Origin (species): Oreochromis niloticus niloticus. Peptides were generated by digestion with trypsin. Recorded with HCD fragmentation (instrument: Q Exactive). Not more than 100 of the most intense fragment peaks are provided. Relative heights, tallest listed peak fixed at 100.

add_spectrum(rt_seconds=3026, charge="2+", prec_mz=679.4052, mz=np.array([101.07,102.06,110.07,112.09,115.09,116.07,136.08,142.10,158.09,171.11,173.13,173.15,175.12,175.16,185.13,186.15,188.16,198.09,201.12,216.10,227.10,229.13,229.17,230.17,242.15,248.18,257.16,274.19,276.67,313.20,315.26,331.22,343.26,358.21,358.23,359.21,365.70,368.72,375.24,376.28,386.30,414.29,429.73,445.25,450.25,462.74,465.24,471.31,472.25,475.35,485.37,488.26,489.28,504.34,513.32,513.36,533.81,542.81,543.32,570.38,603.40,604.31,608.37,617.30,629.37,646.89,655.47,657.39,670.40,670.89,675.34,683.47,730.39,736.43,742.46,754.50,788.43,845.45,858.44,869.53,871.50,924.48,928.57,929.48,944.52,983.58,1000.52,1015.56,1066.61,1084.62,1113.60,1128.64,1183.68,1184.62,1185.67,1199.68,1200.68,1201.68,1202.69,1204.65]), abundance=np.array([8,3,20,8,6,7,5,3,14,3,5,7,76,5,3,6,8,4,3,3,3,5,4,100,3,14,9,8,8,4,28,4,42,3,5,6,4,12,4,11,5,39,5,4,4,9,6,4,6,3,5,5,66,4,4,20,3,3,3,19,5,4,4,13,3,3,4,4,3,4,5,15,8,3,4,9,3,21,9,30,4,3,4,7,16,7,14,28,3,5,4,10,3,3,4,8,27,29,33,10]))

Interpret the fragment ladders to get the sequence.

Charge 2+ and m/z 679.4052 put the neutral mass of the precursor at 1356.796 Da.

y series, read from the C-terminus, starting from water plus a proton (19.018):
y1 175.12: +156.10 = R
y2 274.19: +99.07 = V
y3 375.24: +101.05 = T
y4 489.28: +114.04 = N
y5 604.31: +115.03 = D
y6 675.34: +71.03 = A
y7 788.43: +113.09 = L/I
y8 845.45: +57.02 = G
y9 944.52: +99.07 = V
y10 1015.56: +71.04 = A
Gap between the last y ion and the whole peptide (MH+): 342.24 = L/I with the terminal +229.16

Reading the b ions from the N-terminus, with a proton (1.007) as the start:
b1 343.26: +342.25 = L/I with the terminal +229.16
b2 414.29: +71.03 = A
b3 513.36: +99.07 = V
b4 570.38: +57.02 = G
b5 683.47: +113.09 = L/I
b6 754.50: +71.03 = A
b7 869.53: +115.03 = D
b8 983.58: +114.05 = N
b9 1084.62: +101.04 = T
b10 1183.68: +99.06 = V
Delta (MH+ - H2O - last b): 156.11 = R

The peptide matched here is [TMT6plex]-LAVGLADNTVR; its mass is calculated as 1356.793 Da. The mass differences alone cannot distinguish L from I.

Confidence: 99%
Fragment annotation:
175.12  y1+
274.19  y2+
375.24  y3+
489.28  y4+
604.31  y5+
675.34  y6+
788.43  y7+
845.45  y8+
944.52  y9+
1015.56  y10+
343.26  b1+
414.29  b2+
513.36  b3+
570.38  b4+
683.47  b5+
754.50  b6+
869.53  b7+
983.58  b8+
1084.62  b9+
1183.68  b10+
158.09  y1-NH3+
257.16  y2-NH3+
358.21  y3-NH3+
472.25  y4-NH3+
1066.61  b9-H2O+
315.26  a1+
386.30  a2+
485.37  a3+
655.47  a5+
670.40  parent-H2O++
670.89  parent-NH3++
171.11  int(AV)
173.13  int(TV-CO)
185.13  int(LA)
198.09  int(NT-H2O)
201.12  int(TV)
216.10  int(NT)
242.15  int(GLA)
112.09  imm(R-NH3)
230.17  intact tag